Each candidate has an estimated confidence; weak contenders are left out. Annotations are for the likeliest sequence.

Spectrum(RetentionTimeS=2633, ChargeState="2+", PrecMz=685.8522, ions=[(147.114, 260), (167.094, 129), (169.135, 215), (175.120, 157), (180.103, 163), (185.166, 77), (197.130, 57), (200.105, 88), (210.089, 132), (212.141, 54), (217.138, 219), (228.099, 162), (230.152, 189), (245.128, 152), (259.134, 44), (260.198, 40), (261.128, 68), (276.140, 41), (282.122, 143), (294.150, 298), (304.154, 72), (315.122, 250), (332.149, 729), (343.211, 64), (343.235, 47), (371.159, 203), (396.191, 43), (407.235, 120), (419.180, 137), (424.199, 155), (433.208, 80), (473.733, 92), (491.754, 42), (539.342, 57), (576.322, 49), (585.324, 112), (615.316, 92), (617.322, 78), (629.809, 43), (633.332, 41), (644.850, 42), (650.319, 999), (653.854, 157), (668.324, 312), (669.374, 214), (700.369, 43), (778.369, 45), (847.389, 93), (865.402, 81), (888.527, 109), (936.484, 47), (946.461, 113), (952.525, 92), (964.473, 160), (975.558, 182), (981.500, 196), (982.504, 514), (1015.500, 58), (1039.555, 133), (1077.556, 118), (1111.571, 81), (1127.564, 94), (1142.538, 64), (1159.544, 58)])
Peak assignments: y1 147.114 | y2 294.150 | y3 407.235 | y8 952.525 | y9 1039.555 | y10(2+) 617.322 | b2 332.149 | b3 419.180 | b6 778.369 | b7 865.402 | b7(2+) 433.208 | b8 964.473 | b9 1077.556 | y2-CH4SO 230.152 | y2-H2O 276.140 | y3-CH4SO 343.235 | y8-CH4SO 888.527 | y9-CH4SO 975.558 | y10-CH4SO(2+) 585.324 | b7-H2O 847.389 | b7-H2O(2+) 424.199 | b8-H2O 946.461 | b8-H2O(2+) 473.733 | a2 304.154 | prec-CH4SO(2+) 653.854
Plausible peptides:
#1 HH(cam)SPVYSVIM(ox)K 70%
#2 H(cam)HSPVYSVIM(ox)K 5%
#3 none of these 25%

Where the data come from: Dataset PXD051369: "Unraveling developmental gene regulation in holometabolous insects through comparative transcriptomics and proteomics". The material is from Bombyx mori. Sample details: material: whole animal; time: egg, freshly laid (white); stage: egg. Digested with trypsin. Fragmentation was carried out by HCD, with Orbitrap Exploris 480 as the instrument.